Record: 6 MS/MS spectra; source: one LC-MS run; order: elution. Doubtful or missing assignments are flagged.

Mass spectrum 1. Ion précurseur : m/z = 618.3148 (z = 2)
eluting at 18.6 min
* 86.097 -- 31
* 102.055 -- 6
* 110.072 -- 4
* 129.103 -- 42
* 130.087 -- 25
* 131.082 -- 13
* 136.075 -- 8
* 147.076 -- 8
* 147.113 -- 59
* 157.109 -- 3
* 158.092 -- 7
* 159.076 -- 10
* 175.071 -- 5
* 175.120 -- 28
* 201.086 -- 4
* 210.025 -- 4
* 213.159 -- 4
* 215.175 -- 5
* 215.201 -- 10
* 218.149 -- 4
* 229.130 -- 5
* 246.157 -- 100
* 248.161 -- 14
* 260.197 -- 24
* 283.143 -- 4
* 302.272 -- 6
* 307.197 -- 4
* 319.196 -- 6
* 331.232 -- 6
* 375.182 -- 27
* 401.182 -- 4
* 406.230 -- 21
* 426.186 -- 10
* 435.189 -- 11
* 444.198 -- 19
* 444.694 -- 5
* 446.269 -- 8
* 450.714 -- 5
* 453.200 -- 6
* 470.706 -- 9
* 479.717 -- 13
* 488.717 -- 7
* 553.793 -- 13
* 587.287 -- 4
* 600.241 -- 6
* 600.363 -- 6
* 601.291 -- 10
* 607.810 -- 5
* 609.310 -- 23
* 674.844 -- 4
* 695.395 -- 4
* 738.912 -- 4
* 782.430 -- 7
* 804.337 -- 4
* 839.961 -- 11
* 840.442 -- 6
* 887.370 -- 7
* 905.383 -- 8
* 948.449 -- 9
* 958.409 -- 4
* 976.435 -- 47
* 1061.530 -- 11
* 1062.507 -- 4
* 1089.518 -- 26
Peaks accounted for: 86.097 is immonium L/I; 102.055 is a1+; 129.103 is y1-H2O+; 130.087 is y1-NH3+; 147.076 is int SS-CO; 147.113 is y1+; 159.076 is a2+; 175.071 is int SS; 260.197 is y2+; 331.232 is y3+; 444.198 is b9-H2O++; 444.694 is b9-NH3++; 453.200 is b9++; 479.717 is b10-H2O++; 488.717 is b10++; 553.793 is y11++; 609.310 is p-H2O++; 804.337 is b8+; 887.370 is b9-H2O+; 905.383 is b9+; 958.409 is b10-H2O+; 976.435 is b10+; 1089.518 is b11+
Matches:
1) EGGRESSTTAIK, probability 75%
2) none of these, probability 25%
Neutral mass: 1234.615 Da

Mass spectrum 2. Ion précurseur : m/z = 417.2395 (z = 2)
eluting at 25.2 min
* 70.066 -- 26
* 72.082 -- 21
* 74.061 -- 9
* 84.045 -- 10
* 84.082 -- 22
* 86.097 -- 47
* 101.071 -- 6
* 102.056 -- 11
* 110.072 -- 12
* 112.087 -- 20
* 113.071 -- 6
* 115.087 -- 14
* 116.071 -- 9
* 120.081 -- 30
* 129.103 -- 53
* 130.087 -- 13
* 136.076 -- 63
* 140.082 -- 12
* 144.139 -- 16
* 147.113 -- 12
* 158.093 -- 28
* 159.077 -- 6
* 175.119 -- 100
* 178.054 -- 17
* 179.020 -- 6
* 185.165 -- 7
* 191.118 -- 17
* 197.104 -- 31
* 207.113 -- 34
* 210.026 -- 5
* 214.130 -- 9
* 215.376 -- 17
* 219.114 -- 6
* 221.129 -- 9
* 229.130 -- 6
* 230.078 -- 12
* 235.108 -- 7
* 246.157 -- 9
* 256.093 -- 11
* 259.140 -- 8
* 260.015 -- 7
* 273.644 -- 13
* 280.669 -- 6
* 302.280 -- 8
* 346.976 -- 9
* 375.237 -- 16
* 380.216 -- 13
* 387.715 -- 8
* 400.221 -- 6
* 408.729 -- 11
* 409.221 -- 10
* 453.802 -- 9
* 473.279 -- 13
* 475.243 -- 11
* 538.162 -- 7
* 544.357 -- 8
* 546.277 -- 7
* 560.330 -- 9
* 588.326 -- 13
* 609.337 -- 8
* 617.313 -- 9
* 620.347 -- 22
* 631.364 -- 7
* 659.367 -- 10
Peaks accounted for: 86.097 is immonium L/I; 112.087 is immonium R-NH3; 120.081 is immonium F; 158.093 is y1-NH3+; 175.119 is y1+; 197.104 is b2-NH3+; 214.130 is b2+; 229.130 is y2-NH3+; 246.157 is y2+; 380.216 is y6-NH3++; 408.729 is p-NH3++; 473.279 is y4+; 475.243 is b4+; 560.330 is a5+; 588.326 is b5+; 620.347 is y5+; 659.367 is b6+
Matches:
1) GRFNLAR, probability 75%
2) none of these, probability 25%
Neutral mass: 832.464 Da

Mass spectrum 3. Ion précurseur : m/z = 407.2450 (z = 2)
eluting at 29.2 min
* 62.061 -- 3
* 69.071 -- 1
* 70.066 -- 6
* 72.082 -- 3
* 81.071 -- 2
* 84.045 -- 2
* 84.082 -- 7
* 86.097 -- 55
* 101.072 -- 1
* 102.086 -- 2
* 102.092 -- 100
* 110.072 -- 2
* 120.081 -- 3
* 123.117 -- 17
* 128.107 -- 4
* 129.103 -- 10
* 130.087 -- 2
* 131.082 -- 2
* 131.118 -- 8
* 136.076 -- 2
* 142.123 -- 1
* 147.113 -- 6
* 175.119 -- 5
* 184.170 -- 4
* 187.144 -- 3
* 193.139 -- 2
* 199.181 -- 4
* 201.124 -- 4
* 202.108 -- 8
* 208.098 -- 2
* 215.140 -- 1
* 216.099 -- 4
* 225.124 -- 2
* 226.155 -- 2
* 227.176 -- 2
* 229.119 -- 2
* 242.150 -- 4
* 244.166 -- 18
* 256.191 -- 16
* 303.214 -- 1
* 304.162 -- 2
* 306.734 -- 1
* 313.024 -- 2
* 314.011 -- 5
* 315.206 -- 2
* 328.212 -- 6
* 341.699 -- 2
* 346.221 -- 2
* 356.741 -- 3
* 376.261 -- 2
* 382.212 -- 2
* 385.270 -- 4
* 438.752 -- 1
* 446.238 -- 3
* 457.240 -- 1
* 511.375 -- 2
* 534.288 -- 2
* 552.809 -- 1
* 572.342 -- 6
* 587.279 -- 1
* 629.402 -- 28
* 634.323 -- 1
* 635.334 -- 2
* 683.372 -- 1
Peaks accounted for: 70.066 is immonium P; 84.045 is immonium Q-NH3; 84.082 is immonium K-NH3; 86.097 is immonium L/I; 101.072 is immonium Q; 129.103 is y1-H2O+; 130.087 is y1-NH3+; 147.113 is y1+; 225.124 is b2-NH3+; 226.155 is y2-H2O+; 242.150 is b2+; 244.166 is y2+; 315.206 is a3+; 341.699 is y6-H2O++; 457.240 is b4+; 572.342 is y5+; 683.372 is y6-NH3+
Matches:
1) LQTNIPK, probability 50%
2) none of these, probability 50%
Neutral mass: 812.475 Da

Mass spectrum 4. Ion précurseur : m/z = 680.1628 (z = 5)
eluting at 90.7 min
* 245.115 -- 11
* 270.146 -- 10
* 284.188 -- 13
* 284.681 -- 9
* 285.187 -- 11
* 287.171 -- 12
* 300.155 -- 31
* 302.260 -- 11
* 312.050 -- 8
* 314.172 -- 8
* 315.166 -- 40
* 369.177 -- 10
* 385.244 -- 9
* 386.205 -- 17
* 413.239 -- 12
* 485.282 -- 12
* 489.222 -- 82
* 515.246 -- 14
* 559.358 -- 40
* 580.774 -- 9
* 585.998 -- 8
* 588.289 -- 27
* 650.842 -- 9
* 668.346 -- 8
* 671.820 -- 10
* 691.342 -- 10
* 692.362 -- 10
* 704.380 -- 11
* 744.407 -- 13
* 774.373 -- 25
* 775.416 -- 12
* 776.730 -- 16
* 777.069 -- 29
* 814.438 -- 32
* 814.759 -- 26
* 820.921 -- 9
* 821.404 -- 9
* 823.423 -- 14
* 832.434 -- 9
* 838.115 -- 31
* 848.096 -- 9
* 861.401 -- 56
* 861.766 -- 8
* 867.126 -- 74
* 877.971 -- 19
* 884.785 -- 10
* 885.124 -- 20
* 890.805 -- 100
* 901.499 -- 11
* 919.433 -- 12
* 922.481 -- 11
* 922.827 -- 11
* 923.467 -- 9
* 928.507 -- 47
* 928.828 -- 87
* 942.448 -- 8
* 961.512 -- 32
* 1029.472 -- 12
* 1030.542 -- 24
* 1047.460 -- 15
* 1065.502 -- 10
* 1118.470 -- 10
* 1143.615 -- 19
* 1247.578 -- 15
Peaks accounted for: 287.171 is a3+; 300.155 is int AEV; 314.172 is int IAE; 315.166 is b3+; 369.177 is b4-NH3+; 386.205 is b4+; 413.239 is int IAEV; 515.246 is b5+; 744.407 is y13++; 776.730 is y20+++; 777.069 is y20+++ isotope; 814.438 is y21+++; 838.115 is y22+++; 867.126 is y23+++; 877.971 is y16++; 890.805 is y24+++; 901.499 is y8+; 928.507 is y25+++; 961.512 is y26+++; 1030.542 is y9+; 1143.615 is y10+
Matches:
1) SNIAEVLASALC(cam)ERQPGLTDKIEDVLRVDGK, probability 90%
Matched intensity: 45%
Protein: Uncharacterized protein (Esi_0013_0050, D8LE73)
Residues: 24-54
Neutral mass: 3395.778 Da

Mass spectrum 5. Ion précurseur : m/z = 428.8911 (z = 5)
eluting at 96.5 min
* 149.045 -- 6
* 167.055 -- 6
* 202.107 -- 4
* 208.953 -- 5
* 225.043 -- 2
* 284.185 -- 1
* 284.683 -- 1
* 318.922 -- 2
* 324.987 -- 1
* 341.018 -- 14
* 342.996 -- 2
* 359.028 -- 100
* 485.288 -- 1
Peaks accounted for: -
Matches: unassigned
Neutral mass: 2139.419 Da

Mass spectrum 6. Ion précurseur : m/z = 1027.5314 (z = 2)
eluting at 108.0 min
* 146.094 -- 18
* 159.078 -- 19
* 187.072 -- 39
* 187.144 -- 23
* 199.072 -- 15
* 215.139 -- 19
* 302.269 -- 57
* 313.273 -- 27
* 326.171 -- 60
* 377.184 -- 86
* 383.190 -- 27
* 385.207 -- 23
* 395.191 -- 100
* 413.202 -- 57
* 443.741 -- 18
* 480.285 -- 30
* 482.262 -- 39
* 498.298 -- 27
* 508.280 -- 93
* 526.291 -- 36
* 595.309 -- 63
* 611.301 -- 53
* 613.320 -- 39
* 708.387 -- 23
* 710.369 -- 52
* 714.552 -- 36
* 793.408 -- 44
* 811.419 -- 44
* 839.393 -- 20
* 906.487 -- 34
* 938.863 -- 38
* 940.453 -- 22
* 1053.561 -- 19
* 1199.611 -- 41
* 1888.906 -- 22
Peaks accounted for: -
Matches: no peptide assigned
Neutral mass: 2053.048 Da

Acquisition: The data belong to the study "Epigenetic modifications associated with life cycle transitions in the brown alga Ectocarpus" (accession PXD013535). In terms of species, the sample is from Ectocarpus siliculosus. Sample details: strain: Ec32; material: histones from isolated nuclei; extract: acid-extracted histones, SDS-PAGE gel band, protease digest. The digesting enzyme was trypsin. MS2 spectra: HCD, acquired on Q Exactive HF-X.